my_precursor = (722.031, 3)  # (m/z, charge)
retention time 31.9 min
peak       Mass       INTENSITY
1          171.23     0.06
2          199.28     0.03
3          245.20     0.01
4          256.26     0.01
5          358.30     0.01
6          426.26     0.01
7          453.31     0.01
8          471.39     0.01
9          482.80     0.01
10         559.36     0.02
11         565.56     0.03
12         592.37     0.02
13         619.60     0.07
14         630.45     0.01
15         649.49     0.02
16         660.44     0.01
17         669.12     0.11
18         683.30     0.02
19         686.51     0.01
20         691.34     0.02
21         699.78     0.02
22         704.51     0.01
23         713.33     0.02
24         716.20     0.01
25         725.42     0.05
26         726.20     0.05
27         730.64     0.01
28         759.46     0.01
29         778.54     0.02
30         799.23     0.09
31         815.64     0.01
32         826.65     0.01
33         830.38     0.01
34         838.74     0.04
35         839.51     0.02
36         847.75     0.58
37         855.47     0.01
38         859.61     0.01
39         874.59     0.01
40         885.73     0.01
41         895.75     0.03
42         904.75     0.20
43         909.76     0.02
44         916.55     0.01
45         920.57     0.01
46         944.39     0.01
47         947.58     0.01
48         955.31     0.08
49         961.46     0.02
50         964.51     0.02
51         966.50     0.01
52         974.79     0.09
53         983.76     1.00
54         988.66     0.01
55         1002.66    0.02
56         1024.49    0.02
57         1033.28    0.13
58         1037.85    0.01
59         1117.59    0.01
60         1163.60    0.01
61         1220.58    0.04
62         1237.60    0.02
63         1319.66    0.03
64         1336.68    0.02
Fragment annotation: a2 = 171.23; b2 = 199.28; y15+++ = 565.56; y4 = 592.37; y11++ = 619.60; y5 = 649.49; y12++ = 669.12; y13++ = 725.42; y14++ = 799.23; y15++ = 847.75; y16-H2O++ = 895.75; y16++ = 904.75; y17++ = 955.31; y8 = 964.51; y18-H2O++ = 974.79; y18++ = 983.76; y19++ = 1033.28; y11-NH3 = 1220.58; y12-NH3 = 1319.66
Likeliest peptide: VVGTNPFIVGSEGEEGNRFR
Confidence in the match: 99%
PTMs: none
Elemental formula: C94H146N28O31
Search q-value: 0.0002

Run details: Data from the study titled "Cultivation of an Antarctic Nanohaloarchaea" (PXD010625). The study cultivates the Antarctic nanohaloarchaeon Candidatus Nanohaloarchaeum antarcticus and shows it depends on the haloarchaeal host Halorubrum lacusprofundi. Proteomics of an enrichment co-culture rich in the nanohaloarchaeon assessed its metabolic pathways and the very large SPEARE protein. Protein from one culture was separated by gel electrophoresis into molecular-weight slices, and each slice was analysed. Sample conditions: run type: fraction series; organism: Candidatus Nanohaloarchaeum antarcticus with Halorubrum lacusprofundi (enrichment co-culture); material: cells (whole cell protein extract); extract: SDS-PAGE gel slice, in-gel trypsin digest; fraction: gel slice 52-95 kDa. Digestion protease: trypsin. Spectra were acquired on Orbitrap Fusion Lumos. Fragments were measured at unit resolution, so match them within 0.5 m/z.